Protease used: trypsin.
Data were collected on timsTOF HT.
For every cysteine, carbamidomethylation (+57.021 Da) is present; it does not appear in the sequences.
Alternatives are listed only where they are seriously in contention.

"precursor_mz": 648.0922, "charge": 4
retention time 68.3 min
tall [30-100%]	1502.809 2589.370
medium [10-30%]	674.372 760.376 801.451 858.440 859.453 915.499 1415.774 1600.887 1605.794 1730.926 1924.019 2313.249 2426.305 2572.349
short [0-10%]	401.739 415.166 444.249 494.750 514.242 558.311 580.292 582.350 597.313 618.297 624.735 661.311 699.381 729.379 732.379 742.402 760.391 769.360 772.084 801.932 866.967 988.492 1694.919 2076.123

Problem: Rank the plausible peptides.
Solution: YNHVFVVEVSEKVDAAKDLLEGK
Assignment confidence: 0.99
Other contenders: none in contention

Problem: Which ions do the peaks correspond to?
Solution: {"2589.370": "precursor", "1502.809": "y14", "760.376": "b6", "1730.926": "y16", "801.451": "y15(2+)", "859.453": "b7", "2426.305": "y22", "674.372": "y6", "1415.774": "y13", "915.499": "y17(2+)", "514.242": "b4", "401.739": "y7(2+)", "2076.123": "y19", "988.492": "b8", "494.750": "b8(2+)", "661.311": "b5", "699.381": "y13-18(2+)", "444.249": "VSEK internal"}

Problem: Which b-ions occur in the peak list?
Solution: b4, b5, b6, b7 and b8.

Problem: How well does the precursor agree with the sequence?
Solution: -3.4 ppm, based on a calculated m/z of 648.0944.

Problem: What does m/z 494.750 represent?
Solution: The peak at m/z 494.750 is the ion b8(2+), which here means the first 8 residues (YNHVFVVE), charge 2+.